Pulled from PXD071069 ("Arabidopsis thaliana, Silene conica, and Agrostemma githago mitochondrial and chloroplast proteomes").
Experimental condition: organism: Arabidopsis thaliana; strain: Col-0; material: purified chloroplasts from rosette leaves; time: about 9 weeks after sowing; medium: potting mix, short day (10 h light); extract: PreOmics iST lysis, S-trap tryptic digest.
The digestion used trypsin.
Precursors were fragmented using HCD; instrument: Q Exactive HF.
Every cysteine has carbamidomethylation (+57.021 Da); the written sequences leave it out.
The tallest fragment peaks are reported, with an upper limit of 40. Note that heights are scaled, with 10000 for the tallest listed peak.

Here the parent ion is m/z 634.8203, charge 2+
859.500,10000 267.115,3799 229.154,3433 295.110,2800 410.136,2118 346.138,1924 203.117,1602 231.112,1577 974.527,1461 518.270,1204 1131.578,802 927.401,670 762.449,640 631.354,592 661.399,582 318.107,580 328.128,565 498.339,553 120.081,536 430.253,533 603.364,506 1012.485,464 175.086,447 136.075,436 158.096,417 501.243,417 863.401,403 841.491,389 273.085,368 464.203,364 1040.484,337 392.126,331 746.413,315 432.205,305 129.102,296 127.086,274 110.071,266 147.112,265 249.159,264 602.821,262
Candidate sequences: {"M[Oxidation]FDPTYRIPL": "very strong, 99%"}
PTMs: oxidation on M1
Molecular formula: C59H89N13O16S
Monoisotopic mass: 1267.6271 Da
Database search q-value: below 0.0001
Observed mass: 1267.626 Da
Order not shown by the fragments: M1-F2, P9-L10
Peak assignments: immonium F 120.081; immonium Y 136.075; y2 229.154; b2-CH4SO 231.112; a2 267.115; b2 295.110; b3-CH4SO 346.138; b3-H2O 392.126; b3 410.136; y7++ 430.253; b7++ 464.203; y4 498.339; internal PTYR 518.270; precursor-CH4SO++ 602.821; internal PTYRI 631.354; y5 661.399; y6 762.449; y7-H2O 841.491; y7 859.500; b7-CH4SO 863.401; b7 927.401; y8 974.527; a8 1012.485; b8 1040.484